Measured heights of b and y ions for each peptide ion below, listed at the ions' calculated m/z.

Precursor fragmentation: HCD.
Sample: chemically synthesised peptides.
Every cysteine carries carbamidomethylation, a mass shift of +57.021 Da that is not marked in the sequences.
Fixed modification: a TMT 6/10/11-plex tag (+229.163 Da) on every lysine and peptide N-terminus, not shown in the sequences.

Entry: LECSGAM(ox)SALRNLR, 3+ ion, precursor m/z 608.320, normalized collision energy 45
1. mz: 175.119 | I: 100 | assignment: y(1)
2. mz: 279.677 | I: 3 | assignment: y(4)++
3. mz: 288.203 | I: 16 | assignment: y(2)
4. mz: 336.219 | I: 5 | assignment: y(5)++
5. mz: 343.254 | I: 55 | assignment: b(1)
6. mz: 371.738 | I: 44 | assignment: y(6)++
7. mz: 402.246 | I: 29 | assignment: y(3)
8. mz: 415.254 | I: 18 | assignment: y(7)++
9. mz: 472.297 | I: 79 | assignment: b(2)
10. mz: 524.290 | I: 12 | assignment: y(9)++
11. mz: 558.347 | I: 1 | assignment: y(4)
12. mz: 632.328 | I: 31 | assignment: b(3)
13. mz: 719.360 | I: 25 | assignment: b(4)
14. mz: 742.468 | I: 5 | assignment: y(6)
15. mz: 776.381 | I: 72 | assignment: b(5)
16. mz: 829.500 | I: 4 | assignment: y(7)
17. mz: 847.418 | I: 36 | assignment: b(6)

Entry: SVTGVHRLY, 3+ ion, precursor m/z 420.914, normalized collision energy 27
1. mz: 182.081 | I: 8 | assignment: y(1)
2. mz: 294.666 | I: 48 | assignment: y(4)++
3. mz: 295.165 | I: 15 | assignment: y(2)
4. mz: 317.202 | I: 11 | assignment: b(1)
5. mz: 344.200 | I: 5 | assignment: y(5)++
6. mz: 372.711 | I: 7 | assignment: y(6)++
7. mz: 405.737 | I: 3 | assignment: b(6)++
8. mz: 416.271 | I: 33 | assignment: b(2)
9. mz: 423.235 | I: 12 | assignment: y(7)++
10. mz: 451.266 | I: 21 | assignment: y(3)
11. mz: 483.788 | I: 14 | assignment: b(7)++
12. mz: 517.318 | I: 11 | assignment: b(3)
13. mz: 540.330 | I: 4 | assignment: b(8)++
14. mz: 574.340 | I: 100 | assignment: b(4)
15. mz: 588.325 | I: 95 | assignment: y(4)
16. mz: 673.408 | I: 23 | assignment: b(5)
17. mz: 687.394 | I: 7 | assignment: y(5)
18. mz: 744.415 | I: 27 | assignment: y(6)
19. mz: 845.463 | I: 4 | assignment: y(7)

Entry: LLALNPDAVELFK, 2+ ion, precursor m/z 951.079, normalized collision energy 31
1. mz: 343.254 | I: 40 | assignment: b(1)
2. mz: 376.276 | I: 30 | assignment: y(1)
3. mz: 456.338 | I: 45 | assignment: b(2)
4. mz: 523.344 | I: 25 | assignment: y(2)
5. mz: 527.375 | I: 65 | assignment: b(3)
6. mz: 636.428 | I: 25 | assignment: y(3)
7. mz: 640.460 | I: 65 | assignment: b(4)
8. mz: 754.502 | I: 100 | assignment: b(5)
9. mz: 765.471 | I: 20 | assignment: y(4)
10. mz: 864.539 | I: 10 | assignment: y(5)
11. mz: 935.576 | I: 40 | assignment: y(6)
12. mz: 966.582 | I: 25 | assignment: b(7)
13. mz: 1037.619 | I: 10 | assignment: b(8)
14. mz: 1050.603 | I: 5 | assignment: y(7)
15. mz: 1136.688 | I: 10 | assignment: b(9)
16. mz: 1147.656 | I: 100 | assignment: y(8)
17. mz: 1261.699 | I: 45 | assignment: y(9)
18. mz: 1265.730 | I: 10 | assignment: b(10)
19. mz: 1374.783 | I: 25 | assignment: y(10)
20. mz: 1378.814 | I: 10 | assignment: b(11)
21. mz: 1445.820 | I: 25 | assignment: y(11)
22. mz: 1525.883 | I: 5 | assignment: b(12)
23. mz: 1558.904 | I: 20 | assignment: y(12)